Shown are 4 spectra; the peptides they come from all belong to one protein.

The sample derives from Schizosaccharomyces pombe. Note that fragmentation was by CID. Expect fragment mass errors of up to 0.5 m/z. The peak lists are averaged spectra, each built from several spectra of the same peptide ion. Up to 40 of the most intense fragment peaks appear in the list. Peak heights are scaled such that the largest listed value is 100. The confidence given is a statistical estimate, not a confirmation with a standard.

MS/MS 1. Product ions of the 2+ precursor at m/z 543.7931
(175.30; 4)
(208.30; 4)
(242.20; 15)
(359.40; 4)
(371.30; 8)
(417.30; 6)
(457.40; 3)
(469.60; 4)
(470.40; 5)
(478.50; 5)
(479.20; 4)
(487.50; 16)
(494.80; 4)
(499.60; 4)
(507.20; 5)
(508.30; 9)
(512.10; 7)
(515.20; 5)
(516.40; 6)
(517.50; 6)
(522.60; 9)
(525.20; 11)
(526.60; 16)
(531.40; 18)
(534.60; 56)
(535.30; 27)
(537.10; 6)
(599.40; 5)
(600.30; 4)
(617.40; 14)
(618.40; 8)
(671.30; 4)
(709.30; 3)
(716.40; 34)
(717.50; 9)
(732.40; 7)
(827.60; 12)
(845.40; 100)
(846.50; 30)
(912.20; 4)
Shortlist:
1) LQEVEELAR 0.99
Explained peaks: 845.40 is y7; 534.60 is p-H2O++; 716.40 is y6; 846.50 is y7 13C; 487.50 is y8++; 242.20 is b2; 617.40 is y5; 717.50 is y6 13C; 371.30 is b3; 618.40 is y5 13C; 359.40 is y3; 175.30 is y1

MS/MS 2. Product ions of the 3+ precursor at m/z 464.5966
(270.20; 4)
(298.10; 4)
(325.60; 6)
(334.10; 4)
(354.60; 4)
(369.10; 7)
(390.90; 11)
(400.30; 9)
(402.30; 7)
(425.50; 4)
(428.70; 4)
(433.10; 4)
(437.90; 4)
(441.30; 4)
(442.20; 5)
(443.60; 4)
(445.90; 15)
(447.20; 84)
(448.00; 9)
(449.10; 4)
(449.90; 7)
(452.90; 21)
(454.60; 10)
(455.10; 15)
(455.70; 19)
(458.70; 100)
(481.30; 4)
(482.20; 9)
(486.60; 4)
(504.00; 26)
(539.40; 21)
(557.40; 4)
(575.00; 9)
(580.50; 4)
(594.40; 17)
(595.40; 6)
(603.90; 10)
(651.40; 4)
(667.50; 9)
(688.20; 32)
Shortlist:
1) QDAAILLQHNLR 0.99
Explained peaks: 458.70 is p-H2O+++; 447.20 is y7++; 504.00 is y8++; 539.40 is y4; 594.40 is b6-H2O; 390.90 is y6++; 575.00 is y10++; 482.20 is b5-NH3; 667.50 is y5; 402.30 is y3; 481.30 is b5-H2O

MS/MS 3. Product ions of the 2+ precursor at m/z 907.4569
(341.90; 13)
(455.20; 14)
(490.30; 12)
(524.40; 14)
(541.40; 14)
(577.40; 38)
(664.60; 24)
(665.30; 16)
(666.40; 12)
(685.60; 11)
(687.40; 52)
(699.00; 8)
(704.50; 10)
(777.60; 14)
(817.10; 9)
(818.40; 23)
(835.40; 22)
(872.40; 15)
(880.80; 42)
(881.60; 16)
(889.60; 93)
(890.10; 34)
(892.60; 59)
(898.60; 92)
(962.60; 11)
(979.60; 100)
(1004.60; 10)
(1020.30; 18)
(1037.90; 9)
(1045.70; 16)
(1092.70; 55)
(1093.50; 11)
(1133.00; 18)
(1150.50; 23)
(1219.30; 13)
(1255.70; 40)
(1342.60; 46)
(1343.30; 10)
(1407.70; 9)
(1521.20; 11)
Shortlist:
1) QTEISYLSDLSSTLEK 0.99
Explained peaks: 979.60 is y9; 898.60 is p-H2O++; 892.60 is y8; 1092.70 is y10; 1342.60 is y12; 1255.70 is y11; 577.40 is y5; 664.60 is y6; 1150.50 is b10; 818.40 is b7-NH3; 835.40 is b7; 541.40 is b5-H2O; 777.60 is y7; 455.20 is b4-NH3; 490.30 is y4; 962.60 is y9-NH3; 1093.50 is y10 13C; 704.50 is b6-H2O; 1407.70 is b13-H2O

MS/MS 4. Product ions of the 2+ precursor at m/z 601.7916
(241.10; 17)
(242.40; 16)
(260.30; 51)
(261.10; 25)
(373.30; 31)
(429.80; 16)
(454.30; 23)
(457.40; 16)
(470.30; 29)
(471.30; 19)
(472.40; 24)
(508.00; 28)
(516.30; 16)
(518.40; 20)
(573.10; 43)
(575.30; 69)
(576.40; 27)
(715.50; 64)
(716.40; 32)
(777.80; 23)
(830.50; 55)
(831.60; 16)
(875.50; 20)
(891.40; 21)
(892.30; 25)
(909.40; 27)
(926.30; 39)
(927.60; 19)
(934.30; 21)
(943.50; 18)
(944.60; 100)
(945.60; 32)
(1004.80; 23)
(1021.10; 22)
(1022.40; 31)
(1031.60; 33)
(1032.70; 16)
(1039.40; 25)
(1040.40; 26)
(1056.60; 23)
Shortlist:
1) NGSNDNNNIIK 0.99
Explained peaks: 944.60 is y8; 715.50 is y6; 830.50 is y7; 260.30 is y2; 1031.60 is y9; 945.60 is y8 13C; 373.30 is y3 or b4; 470.30 is b5-H2O; 1056.60 is b10; 927.60 is y8-NH3; 943.50 is b9; 241.10 is b3-H2O; 1032.70 is y9 13C; 831.60 is y7 13C; 516.30 is y9++

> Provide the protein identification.
Myosin type-2 heavy chain 2 (myo3, O14157).